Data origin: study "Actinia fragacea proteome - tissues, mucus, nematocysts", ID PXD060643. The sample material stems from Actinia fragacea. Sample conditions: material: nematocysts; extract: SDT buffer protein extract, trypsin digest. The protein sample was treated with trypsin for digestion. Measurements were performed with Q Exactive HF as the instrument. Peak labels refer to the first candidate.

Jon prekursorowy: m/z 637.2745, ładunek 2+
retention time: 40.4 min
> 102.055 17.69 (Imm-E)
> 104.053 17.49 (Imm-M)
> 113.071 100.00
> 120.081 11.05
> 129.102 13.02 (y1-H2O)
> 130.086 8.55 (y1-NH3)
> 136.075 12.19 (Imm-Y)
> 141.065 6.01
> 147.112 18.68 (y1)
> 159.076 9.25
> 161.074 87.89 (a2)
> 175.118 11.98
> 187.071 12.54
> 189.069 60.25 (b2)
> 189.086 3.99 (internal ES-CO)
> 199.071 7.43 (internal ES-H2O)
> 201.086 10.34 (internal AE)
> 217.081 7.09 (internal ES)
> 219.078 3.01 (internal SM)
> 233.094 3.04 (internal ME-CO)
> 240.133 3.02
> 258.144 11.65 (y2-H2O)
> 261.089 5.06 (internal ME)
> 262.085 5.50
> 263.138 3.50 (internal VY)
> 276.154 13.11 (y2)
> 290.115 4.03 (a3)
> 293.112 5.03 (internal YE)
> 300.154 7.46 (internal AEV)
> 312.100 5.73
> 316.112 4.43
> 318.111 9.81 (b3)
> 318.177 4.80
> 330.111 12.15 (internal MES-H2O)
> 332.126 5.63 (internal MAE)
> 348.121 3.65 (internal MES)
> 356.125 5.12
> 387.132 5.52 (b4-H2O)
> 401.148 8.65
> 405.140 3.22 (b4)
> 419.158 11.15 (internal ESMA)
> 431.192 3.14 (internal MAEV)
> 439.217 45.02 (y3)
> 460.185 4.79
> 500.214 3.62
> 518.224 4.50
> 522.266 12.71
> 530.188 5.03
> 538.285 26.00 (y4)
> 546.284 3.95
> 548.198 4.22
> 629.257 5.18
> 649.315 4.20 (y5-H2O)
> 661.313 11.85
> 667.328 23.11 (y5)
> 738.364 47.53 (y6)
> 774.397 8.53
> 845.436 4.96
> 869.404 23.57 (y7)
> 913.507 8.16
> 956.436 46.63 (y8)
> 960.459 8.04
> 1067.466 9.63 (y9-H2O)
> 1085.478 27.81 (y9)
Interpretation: GMESMAEVYEK
Reliability: 99%
Competing matches: none
Chemical formula: C53H84N12O20S2; Calculated monoisotopic mass: 1272.5366 Da; Precursor error: -1.7 ppm; Explained intensity: 70%; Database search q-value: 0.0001; Protein match: heme oxygenase (biliverdin-producing) (LOC116298139, A0A6P8I4I4); Position in protein: 134-144; Stretches of unproven order: G1-M2